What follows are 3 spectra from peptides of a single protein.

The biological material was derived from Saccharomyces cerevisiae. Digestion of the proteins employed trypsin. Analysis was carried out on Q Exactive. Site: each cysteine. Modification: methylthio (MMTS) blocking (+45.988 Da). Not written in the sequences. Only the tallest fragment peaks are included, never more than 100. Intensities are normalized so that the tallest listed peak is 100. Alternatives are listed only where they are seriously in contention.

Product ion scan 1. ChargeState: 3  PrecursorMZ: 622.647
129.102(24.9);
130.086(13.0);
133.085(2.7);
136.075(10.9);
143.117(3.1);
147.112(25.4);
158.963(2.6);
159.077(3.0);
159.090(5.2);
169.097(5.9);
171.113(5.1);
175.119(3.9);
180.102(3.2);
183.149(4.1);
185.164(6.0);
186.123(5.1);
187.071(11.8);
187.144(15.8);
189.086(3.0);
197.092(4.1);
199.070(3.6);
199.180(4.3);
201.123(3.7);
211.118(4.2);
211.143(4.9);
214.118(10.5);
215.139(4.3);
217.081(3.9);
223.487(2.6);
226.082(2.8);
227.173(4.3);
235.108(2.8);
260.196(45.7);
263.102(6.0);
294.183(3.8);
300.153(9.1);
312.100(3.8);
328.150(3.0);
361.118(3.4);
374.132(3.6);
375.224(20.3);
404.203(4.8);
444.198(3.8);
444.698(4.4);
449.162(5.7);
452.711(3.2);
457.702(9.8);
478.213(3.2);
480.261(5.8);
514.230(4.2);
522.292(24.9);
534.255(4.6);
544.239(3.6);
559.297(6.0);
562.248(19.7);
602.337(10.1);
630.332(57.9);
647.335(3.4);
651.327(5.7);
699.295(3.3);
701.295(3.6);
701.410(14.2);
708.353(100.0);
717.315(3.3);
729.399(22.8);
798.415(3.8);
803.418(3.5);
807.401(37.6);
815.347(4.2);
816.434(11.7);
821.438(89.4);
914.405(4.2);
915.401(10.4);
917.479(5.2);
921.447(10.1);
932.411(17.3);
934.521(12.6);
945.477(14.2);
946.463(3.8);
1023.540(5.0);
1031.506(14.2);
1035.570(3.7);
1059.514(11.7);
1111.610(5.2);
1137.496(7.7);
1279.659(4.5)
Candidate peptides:
#1 ARPSFAVSENPTEWFK [0.99]
Assigned peaks: 147.112 y1 +K | 294.183 y2 +F | 480.261 y3 +W | 807.401 y6 +PTE | 404.203 y6^2 | 921.447 y7 +N | 559.297 b5 | 630.332 b6 +A | 729.399 b7 +V | 816.434 b8 +S | 945.477 b9 +E | 1059.514 b10 +N | 129.102 y1-18 | 130.086 y1-17 | 452.711 y7-17^2 | 211.118 b2-17 | 798.415 b8-18 | 602.337 a6 | 701.410 a7 | 917.479 a9 | 328.150 int PTE | 514.230 int PTEW | 159.090 immonium W

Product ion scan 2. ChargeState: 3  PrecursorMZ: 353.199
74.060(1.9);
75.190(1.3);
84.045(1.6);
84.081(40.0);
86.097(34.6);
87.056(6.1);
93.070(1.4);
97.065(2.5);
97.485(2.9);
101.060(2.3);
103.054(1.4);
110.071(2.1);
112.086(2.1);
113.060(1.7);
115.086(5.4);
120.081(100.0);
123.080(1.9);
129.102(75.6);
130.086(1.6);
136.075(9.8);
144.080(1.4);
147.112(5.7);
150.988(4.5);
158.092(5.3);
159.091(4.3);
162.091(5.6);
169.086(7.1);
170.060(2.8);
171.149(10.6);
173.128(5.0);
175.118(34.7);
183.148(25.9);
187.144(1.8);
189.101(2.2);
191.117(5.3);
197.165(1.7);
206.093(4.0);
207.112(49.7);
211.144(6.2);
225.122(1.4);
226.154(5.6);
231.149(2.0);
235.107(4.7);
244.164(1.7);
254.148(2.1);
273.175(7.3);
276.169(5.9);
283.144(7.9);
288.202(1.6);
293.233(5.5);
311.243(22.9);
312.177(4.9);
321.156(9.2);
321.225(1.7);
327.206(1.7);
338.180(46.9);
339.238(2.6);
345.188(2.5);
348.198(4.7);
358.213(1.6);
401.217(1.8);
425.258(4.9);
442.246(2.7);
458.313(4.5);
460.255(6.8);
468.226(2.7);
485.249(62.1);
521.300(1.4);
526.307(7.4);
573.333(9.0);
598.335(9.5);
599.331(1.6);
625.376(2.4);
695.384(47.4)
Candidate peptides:
#1 SFKPIFYR [0.99]
Assigned peaks: 175.118 y1 +R | 338.180 y2 +Y | 485.249 y3 +F | 598.335 y4 +I | 695.384 y5 +P | 348.198 y5^2 | 235.107 b2 +SF | 460.255 b4 +KP | 573.333 b5 +I | 158.092 y1-17 | 321.156 y2-17 | 468.226 y3-17 | 345.188 b3-18 | 207.112 a2 | 183.148 int PI-28 | 211.144 int PI | 226.154 int KP | 276.169 int FK | 339.238 int KPI | 358.213 int PIF | 84.081 immonium K-17 | 86.097 immonium L/I | 112.086 immonium R-17 | 120.081 immonium F | 136.075 immonium Y

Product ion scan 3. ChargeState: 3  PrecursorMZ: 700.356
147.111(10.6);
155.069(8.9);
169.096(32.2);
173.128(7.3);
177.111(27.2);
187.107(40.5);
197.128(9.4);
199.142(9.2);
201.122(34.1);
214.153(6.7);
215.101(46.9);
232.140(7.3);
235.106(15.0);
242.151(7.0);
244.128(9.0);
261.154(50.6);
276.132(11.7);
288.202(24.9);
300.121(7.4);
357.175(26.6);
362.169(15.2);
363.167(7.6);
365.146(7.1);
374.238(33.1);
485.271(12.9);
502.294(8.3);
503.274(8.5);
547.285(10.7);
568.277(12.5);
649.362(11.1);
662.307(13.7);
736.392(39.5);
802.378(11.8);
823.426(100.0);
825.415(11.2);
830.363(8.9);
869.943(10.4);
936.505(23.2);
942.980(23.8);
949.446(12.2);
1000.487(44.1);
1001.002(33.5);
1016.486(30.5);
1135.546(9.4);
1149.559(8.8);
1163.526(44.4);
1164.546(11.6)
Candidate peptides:
#1 VDFAQRPDSFLSSFQLNK [0.99]
Assigned peaks: 147.111 y1 +K | 261.154 y2 +N | 374.238 y3 +L | 502.294 y4 +Q | 649.362 y5 +F | 736.392 y6 +S | 823.426 y7 +S | 936.505 y8 +L | 942.980 y16^2 | 1000.487 y17^2 +D | 215.101 b2 +VD | 362.169 b3 +F | 1016.486 b9 | 1163.526 b10 +F | 244.128 y2-17 | 485.271 y4-17 | 825.415 y14-17^2 | 187.107 a2 | 1135.546 a10 | 173.128 int LS-28 | 201.122 int LS | 214.153 int QL-28 | 235.106 int SF | 242.151 int QL | 276.132 int FQ | 363.167 int SFQ

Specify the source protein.
Intermembrane lipid transfer protein VPS13 (VPS13, Q07878).